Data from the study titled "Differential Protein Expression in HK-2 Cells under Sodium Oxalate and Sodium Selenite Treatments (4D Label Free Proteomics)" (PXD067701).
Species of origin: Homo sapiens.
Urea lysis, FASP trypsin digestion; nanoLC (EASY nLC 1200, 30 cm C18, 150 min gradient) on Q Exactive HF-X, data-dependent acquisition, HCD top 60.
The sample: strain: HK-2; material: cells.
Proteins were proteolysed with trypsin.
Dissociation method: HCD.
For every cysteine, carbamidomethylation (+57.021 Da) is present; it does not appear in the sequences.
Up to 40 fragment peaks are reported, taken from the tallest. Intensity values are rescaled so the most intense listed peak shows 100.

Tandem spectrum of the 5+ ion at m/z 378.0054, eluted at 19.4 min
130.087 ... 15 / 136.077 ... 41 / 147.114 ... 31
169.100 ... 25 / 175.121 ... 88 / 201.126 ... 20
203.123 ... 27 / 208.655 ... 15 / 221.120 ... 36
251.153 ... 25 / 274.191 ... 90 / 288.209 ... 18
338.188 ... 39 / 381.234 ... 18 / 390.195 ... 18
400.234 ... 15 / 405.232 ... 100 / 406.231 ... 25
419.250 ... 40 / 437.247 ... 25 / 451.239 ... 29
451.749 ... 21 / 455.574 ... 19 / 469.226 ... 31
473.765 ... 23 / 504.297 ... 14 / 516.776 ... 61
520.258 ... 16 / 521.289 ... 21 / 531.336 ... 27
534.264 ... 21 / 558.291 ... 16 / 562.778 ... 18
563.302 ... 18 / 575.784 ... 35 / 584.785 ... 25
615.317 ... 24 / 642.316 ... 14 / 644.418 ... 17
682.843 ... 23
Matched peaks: 175.121 (y1 +R); 274.191 (y2 +V); 405.232 (y3 +M); 203.123 (y3²⁺); 504.297 (y4 +V); 534.264 (b9²⁺); 584.785 (b10²⁺ +T); 390.195 (b10³⁺); 575.784 (b10-H2O²⁺); 682.843 (b12-H2O²⁺); 201.126 (a2); 338.188 (a3)
Candidate sequences:
1. LDHEAVHQHTLTVMVR, high
Precursor mass error: +14.7 ppm | Bonds covered: 6 of 15 | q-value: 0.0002